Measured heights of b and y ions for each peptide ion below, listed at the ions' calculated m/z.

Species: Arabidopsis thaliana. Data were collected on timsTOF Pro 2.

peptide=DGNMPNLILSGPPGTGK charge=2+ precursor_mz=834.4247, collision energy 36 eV
418.139	73	b4
459.256	47	y5
515.192	86	b5
556.309	100	y6
613.330	59	y7
700.362	35	y8
742.319	90	b7
813.446	83	y9
855.403	39	b8
926.531	47	y10
1039.615	77	y11
1250.710	50	y13

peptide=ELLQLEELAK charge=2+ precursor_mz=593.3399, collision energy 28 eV
218.150	36	y2
460.277	39	y4
484.277	100	b4
589.319	42	y5
702.403	25	y6
830.462	39	y7
943.546	42	y8

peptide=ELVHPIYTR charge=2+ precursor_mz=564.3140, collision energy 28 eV
243.134	45	b2
342.202	47	b3
439.230	39	y3
479.261	47	b4
552.314	33	y4
576.314	20	b5
649.367	100	y5
786.426	43	y6
885.494	67	y7
953.509	30	b8

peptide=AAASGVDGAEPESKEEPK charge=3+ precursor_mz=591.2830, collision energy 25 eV
502.251	61	y4
572.280	59	y10++
600.791	72	y11++
658.304	46	y12++
707.838	88	y13++
736.349	98	y14++
764.842	65	b16++
779.865	100	y15++
815.384	43	y16++
943.473	59	y8

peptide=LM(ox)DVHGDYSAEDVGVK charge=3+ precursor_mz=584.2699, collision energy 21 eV
402.271	49	y4
517.298	63	y5
517.716	35	b9++
638.794	61	y12++
646.341	66	y6
717.378	35	y7
745.842	91	y14++
784.329	54	b7
804.410	43	y8
819.359	100	y15++
1034.425	73	b9

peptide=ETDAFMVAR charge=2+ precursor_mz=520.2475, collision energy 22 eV
246.156	81	y2
345.224	100	y3
476.265	95	y4
623.333	91	y5
694.370	77	y6
809.397	73	y7

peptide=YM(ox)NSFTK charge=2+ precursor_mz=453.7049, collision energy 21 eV
311.106	63	b2
395.229	29	y3
482.261	63	y4
596.304	56	y5
659.249	100	b5
743.339	52	y6

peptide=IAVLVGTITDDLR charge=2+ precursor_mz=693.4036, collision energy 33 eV
284.197	100	b3
397.281	45	b4
403.230	26	y3
518.257	35	y4
619.305	32	y5
654.419	28	b7
732.389	37	y6
833.436	32	y7
890.458	73	y8
983.577	34	b10
989.526	47	y9
1102.610	17	y10
1201.679	44	y11